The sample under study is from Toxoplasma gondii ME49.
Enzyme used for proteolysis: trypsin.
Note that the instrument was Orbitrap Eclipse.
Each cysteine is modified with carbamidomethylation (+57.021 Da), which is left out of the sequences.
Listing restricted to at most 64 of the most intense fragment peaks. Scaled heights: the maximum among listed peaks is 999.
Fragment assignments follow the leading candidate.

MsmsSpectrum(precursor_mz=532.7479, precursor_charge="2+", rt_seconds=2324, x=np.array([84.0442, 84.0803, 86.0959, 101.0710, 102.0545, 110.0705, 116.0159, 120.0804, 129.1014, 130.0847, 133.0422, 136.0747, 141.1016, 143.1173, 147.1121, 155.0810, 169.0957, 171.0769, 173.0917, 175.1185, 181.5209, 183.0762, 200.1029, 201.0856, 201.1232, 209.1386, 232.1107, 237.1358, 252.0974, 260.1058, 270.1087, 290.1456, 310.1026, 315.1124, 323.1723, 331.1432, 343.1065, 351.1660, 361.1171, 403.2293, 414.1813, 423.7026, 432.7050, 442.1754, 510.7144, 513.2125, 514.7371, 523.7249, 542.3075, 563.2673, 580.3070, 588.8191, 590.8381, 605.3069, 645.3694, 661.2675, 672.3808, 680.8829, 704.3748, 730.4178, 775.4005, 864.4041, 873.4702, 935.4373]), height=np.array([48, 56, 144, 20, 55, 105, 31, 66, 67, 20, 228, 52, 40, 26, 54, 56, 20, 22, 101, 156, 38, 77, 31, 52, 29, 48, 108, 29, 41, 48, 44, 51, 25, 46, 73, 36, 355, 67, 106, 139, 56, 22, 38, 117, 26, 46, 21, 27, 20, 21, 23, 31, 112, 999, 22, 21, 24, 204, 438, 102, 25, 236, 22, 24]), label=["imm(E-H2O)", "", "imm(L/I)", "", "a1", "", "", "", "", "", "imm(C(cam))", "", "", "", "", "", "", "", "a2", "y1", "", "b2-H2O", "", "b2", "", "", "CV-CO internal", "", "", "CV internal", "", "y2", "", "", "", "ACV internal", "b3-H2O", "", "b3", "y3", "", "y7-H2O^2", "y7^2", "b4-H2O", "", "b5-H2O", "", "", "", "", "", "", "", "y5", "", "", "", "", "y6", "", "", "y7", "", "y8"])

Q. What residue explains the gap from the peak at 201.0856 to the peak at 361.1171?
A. gap=160.0315; residue=cysteine (C) with carbamidomethylation; residue mass=160.0306

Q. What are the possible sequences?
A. {"EACVAMLDR": "confident"}

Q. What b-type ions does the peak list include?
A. b2 and b3.